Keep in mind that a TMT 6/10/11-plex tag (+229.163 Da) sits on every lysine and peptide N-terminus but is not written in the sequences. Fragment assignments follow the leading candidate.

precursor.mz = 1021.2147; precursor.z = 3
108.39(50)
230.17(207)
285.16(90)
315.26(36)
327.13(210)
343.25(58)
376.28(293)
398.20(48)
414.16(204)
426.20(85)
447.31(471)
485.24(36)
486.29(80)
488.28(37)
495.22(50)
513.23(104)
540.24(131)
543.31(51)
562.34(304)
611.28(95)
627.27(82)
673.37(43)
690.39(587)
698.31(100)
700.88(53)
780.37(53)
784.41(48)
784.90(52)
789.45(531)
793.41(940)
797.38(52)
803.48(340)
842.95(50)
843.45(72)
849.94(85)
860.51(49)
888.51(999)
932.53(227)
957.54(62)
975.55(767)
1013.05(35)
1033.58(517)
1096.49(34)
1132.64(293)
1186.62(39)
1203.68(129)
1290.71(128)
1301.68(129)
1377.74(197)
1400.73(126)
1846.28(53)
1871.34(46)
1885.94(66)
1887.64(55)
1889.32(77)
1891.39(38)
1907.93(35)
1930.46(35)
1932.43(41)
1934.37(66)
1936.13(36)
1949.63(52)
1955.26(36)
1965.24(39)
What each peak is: 376.28 y1 | 447.31 y2 | 562.34 y3 | 690.39 y4 | 803.48 y5 | 932.53 y6 | 1033.58 y7 | 1132.64 y8 | 1203.68 y9 | 1290.71 y10 | 1377.74 y11 | 486.29 b3 | 543.31 b4 | 789.45 b6 | 888.51 b7 | 975.55 b8 | 1301.68 b11 | 1400.73 b12 | 673.37 y4-17 | 957.54 b8-18 | 860.51 a7 | 285.16 internal VNA | 327.13 internal PND | 398.20 internal VSPN | 414.16 internal SPND | 426.20 internal PNDV | 540.24 internal PNDVN | 611.28 internal PNDVNA | 230.17 tag ion
Candidates, best first:
1. GAQGFVVSPNDVNAVSSAVTEIQDAK (confident)
Formula: C127[13C]8H219N33[15N]2O45; Precursor mass error: +2.9 ppm; Matched intensity: 73%

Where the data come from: Protease for the digest: trypsin. Peptide fragmentation: HCD.